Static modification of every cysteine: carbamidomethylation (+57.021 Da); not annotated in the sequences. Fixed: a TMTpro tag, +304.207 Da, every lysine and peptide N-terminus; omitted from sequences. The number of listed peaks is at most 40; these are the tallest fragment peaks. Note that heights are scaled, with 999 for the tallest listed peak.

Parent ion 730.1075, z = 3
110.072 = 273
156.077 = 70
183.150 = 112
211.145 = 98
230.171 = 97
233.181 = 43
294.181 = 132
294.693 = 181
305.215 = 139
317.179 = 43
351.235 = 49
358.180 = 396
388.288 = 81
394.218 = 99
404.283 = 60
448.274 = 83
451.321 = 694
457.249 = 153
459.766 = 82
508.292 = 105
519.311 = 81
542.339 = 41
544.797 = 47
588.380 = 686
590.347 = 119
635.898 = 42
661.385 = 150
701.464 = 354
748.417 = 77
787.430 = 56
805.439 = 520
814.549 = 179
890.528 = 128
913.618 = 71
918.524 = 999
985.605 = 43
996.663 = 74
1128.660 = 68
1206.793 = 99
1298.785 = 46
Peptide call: E(+14.02)AAASGLPLM(+15.99)VIIHK
Probability: 0.90
Next best: none
Modified residues: methylation on E1 and oxidation on M10 | Formula: C87[13C]14H172N20[15N]4O26S | Precursor error: +2.8 ppm | Cleavages seen: 13 of 14 | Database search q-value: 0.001 | Protein match: Thioredoxin domain-containing protein 12 (TXNDC12, O95881) | Protein positions: 49-63 | Organism: Homo sapiens | Precursor neutral mass: 2187.301 Da | Order not shown by the fragments: P8-L9
Identified fragments:
imm. H	110.07
LP-CO internal	183.15
LP internal	211.15
y2++	294.69
intact tag	305.22
y3++	351.24
PLM(+15.99) internal	358.18
b1	448.27
y1	451.32
PLM(+15.99)V internal	457.25
b2	519.31
y2	588.38
b3	590.35
y8++	635.90
b4	661.39
y3	701.46
b5	748.42
b6-H2O	787.43
b6	805.44
y4	814.55
a7	890.53
y5	913.62
b7	918.52
b9	1128.66
y8-CH4SO	1206.79

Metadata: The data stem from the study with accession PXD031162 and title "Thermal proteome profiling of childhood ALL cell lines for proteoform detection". The sample was taken from Homo sapiens. The sample: material: cells; health: childhood B cell precursor acute lymphoblastic leukemia; extract: soluble protein after heat treatment; fraction: 57. Protease: trypsin. The spectra come from Q Exactive HF, and fragmentation was by HCD.